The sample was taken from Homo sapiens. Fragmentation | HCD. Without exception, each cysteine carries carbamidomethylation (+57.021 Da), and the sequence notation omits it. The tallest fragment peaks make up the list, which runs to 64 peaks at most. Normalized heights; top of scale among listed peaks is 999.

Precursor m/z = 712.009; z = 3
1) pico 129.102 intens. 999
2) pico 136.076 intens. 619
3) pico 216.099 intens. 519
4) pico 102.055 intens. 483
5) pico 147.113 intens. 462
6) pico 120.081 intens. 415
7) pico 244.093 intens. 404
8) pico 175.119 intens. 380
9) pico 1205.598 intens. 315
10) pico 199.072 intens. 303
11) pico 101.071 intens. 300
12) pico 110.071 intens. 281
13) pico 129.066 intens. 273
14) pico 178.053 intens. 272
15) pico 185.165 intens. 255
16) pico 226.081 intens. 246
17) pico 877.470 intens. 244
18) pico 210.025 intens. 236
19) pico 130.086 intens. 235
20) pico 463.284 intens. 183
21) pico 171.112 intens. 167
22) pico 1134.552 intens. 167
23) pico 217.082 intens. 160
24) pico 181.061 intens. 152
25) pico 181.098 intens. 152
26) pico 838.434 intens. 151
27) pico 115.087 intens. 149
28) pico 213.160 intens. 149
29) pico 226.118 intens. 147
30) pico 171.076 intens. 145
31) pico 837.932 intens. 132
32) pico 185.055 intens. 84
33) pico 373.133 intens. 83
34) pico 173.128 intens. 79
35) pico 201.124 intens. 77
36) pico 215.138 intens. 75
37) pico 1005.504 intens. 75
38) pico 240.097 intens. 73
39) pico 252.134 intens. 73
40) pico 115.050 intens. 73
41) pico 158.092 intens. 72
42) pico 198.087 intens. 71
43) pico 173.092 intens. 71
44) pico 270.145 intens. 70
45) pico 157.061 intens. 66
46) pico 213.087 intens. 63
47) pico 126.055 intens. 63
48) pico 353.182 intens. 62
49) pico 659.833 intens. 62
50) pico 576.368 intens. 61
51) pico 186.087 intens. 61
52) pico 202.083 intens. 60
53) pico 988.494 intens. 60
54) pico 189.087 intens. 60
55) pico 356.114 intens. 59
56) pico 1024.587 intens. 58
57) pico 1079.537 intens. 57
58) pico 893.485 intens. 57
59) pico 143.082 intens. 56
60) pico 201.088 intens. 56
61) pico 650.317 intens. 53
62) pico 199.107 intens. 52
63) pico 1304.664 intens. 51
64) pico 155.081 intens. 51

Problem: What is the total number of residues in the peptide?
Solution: Residue count: 20.

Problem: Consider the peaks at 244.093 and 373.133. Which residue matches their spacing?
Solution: The match is glutamate (E): gap 129.040, residue mass 129.043.

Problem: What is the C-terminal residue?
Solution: Lysine (K)

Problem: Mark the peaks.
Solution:
129.102  y(1)-H2O
216.099  a(2)
102.055  Imm-E
147.113  y(1)
244.093  b(2)
1205.598  y(11)
101.071  Imm-Q
226.081  b(2)-H2O
877.470  y(8)
130.086  y(1)-NH3
463.284  y(4)
1134.552  y(10)
838.434  y(16) 2+ M+1
837.932  y(16) 2+
373.133  b(3)
1005.504  y(9)
252.134  int(PTA-H2O)
270.145  int(PTA)
576.368  y(5)
988.494  y(9)-NH3
356.114  b(3)-NH3
1304.664  y(12)

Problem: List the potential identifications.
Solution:
  NEESPTATVAEQGEDITSKK | almost certain

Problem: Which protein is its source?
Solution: Peptidyl-prolyl cis-trans isomerase FKBP5 (FKBP5, Q13451), residues 10 to 29.

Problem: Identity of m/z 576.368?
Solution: The signal at m/z 576.368 is annotated y(5): the last 5 residues (ITSKK), charge 1+.